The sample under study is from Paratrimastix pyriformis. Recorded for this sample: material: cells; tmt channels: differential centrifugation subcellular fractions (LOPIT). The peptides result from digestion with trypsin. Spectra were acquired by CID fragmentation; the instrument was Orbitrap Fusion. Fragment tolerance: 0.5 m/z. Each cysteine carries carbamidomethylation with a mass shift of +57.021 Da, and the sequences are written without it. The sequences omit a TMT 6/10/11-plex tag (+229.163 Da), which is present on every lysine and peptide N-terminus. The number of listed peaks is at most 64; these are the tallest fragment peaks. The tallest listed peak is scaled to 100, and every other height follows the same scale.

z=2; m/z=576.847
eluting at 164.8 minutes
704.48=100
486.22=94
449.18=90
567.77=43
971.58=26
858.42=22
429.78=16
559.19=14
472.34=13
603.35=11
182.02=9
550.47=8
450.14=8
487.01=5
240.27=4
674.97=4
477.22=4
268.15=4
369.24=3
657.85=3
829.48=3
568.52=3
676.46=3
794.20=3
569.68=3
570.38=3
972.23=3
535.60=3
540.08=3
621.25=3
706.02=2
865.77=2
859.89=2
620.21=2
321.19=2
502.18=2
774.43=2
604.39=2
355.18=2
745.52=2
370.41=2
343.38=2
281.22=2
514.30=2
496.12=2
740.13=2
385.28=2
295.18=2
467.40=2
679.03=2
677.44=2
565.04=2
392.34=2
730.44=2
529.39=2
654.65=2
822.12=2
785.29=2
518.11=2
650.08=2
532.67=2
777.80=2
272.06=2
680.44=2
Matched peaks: 182.02 = y1, 449.18 = y4, 603.35 = b3, 704.48 = b4, 858.42 = b6, 971.58 = b7, 676.46 = a4, 567.77 = prec-H2O 2+, 450.14 = y4 13C, 604.39 = b3 13C
Putative IDs: {"LLFTPGLY": 0.95}
PTMs: only the fixed ones | Chemical formula: C55[13C]4H90N9[15N]O13 | Calculated monoisotopic mass: 1151.6793 Da | Share of listed intensity explained: 55% | Bonds covered: 4 of 7 | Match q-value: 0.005 | Taxon: Paratrimastix pyriformis | Cleavage: one end was not made by the enzyme | Order not fixed by the main ion series: L1-F3, P5-G6